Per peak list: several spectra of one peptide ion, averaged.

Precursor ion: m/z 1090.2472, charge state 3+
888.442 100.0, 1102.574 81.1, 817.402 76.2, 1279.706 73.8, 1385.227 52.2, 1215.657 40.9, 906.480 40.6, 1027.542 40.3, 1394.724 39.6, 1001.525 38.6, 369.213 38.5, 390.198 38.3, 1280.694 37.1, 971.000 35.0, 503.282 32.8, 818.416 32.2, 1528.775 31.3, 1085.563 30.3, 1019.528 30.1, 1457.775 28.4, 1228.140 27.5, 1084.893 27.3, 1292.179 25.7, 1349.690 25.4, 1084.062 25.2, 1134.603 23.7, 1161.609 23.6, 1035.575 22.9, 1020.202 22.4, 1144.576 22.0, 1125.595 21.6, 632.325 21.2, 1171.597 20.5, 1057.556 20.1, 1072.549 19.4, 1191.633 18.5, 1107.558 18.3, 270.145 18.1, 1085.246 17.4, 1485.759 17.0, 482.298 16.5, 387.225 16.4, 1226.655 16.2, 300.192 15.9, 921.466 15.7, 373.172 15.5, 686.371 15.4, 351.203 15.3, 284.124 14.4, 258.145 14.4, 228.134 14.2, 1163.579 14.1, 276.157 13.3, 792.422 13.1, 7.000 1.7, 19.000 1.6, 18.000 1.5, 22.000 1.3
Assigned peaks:
mz,ion
276.157,y2 +EK
390.198,y3 +N
503.282,y4 +L
632.325,y5 +E
817.402,y7 +GQ
888.442,y8 +A
1001.525,y9 +I
1102.574,y10 +T
1215.657,y11 +I
1457.775,y13 +EI
1107.558,y20²⁺
1171.597,y21²⁺ +Q
1228.140,y22²⁺ +L
1292.179,y23²⁺ +K
1349.690,y24²⁺ +D
1385.227,y25²⁺ +A
1528.775,y28²⁺ +SSI
1019.528,y28³⁺
300.192,b3 +VLS
387.225,b4 +S
686.371,b7 +IAD
792.422,b15²⁺
906.480,b17²⁺ +LD
971.000,b18²⁺ +E
1027.542,b19²⁺ +I
1134.603,b21²⁺ +IT
1226.655,b23²⁺ +IA
258.145,y2-H2O
373.172,y3-NH3
369.213,b4-H2O
482.298,b5-H2O
1125.595,b21-H2O²⁺
228.134,int LN
818.416,y7 isotope
Putative peptide: VLSSIADKLQAGERDLDEIITIAGQELNEK
ID confidence: 99%
Formula: C140H238N38O51; Theoretical neutral mass: 3267.7198 Da; Matched intensity: 68%; Bonds covered: 21 of 29; Source protein: Pantothenate synthetase (panC, P31663); Location: 207-236

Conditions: Sample from Escherichia coli. Fragmentation used: HCD.